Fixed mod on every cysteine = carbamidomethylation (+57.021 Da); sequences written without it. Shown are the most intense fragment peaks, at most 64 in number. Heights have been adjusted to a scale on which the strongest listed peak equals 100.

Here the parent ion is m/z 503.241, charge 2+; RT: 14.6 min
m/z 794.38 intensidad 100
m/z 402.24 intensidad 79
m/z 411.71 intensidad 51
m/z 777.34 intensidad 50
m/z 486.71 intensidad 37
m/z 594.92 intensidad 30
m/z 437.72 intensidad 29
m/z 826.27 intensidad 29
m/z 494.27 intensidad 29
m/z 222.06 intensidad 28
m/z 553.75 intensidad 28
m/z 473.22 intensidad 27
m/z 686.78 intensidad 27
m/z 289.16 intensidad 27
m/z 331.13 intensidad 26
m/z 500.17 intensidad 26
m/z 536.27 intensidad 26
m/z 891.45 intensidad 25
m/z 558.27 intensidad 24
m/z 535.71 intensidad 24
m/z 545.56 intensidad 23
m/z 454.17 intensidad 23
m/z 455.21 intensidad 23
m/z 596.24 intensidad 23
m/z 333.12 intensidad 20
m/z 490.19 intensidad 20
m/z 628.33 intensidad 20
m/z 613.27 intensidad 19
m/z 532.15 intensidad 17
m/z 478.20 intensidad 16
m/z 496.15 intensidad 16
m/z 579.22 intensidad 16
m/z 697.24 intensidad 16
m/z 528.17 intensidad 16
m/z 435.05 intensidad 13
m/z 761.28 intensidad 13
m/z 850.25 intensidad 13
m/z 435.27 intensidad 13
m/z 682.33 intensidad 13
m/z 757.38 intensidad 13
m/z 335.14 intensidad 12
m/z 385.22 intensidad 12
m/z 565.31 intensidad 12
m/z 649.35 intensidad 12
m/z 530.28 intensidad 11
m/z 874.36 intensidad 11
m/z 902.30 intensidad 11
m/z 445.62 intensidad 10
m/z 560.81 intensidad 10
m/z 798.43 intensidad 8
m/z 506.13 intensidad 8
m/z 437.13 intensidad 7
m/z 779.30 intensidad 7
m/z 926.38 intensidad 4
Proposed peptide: NPNDYINR (prob. 98%)
Elemental formula: C42H64N14O15
Matched intensity: 25%
Backbone bonds with an ion: 5 of 7
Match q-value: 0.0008
Protein's organism: Caulobacter vibrioides
Order not fixed by the main ion series: N3-D4, N7-R8
Fragment matches:
289.16: y2
385.22: y3-NH3
402.24: y3
565.31: y4
777.34: y6-NH3
794.38: y6
891.45: y7

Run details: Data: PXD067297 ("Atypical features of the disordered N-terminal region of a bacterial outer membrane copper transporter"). Biological source: Caulobacter vibrioides NA1000. The proteins underwent trypsin digestion. The instrument used was timsTOF Pro.